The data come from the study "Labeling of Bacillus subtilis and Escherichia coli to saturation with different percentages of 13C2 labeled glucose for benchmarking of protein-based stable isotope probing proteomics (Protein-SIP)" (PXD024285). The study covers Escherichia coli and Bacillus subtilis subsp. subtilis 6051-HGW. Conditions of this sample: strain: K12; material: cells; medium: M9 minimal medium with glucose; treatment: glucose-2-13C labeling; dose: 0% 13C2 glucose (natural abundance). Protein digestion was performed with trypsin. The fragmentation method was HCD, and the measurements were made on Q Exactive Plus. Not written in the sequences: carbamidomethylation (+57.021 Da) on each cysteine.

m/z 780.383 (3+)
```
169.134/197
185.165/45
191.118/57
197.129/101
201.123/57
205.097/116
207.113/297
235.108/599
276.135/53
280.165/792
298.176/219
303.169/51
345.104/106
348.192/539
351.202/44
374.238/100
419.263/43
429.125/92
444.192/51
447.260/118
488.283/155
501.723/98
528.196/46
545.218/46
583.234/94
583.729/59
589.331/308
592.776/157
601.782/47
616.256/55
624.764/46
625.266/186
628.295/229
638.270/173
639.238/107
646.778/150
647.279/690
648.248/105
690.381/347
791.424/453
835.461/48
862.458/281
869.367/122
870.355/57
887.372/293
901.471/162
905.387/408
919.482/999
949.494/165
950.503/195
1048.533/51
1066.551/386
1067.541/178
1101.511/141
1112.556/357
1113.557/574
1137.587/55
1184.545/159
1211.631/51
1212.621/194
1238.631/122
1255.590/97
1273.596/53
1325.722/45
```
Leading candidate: NN(+0.98)DTVTTSAPVTAFGATTTNNIK (likely); N(+0.98)NDTVTTSAPVTAFGATTTNNIK (unlikely)
The site of the modification is ambiguous.
Organism: Escherichia coli | Precursor neutral mass: 2338.127 Da
Annotation (top candidate): 374.238 (y3), 488.283 (y4), 589.331 (y5), 690.381 (y6), 791.424 (y7), 862.458 (y8), 919.482 (y9), 1066.551 (y10), 1137.587 (y11), 1238.631 (y12), 345.104 (b3), 545.218 (b5), 905.387 (b9), 1101.511 (b11), 1273.596 (b13), 901.471 (y9-H2O), 1048.533 (y10-H2O), 429.125 (b4-NH3), 528.196 (b5-NH3), 887.372 (b9-H2O), 1184.545 (b12-H2O), 1255.590 (b13-H2O), 276.135 (int AFG), 280.165 (int PVT-H2O), 298.176 (int PVT)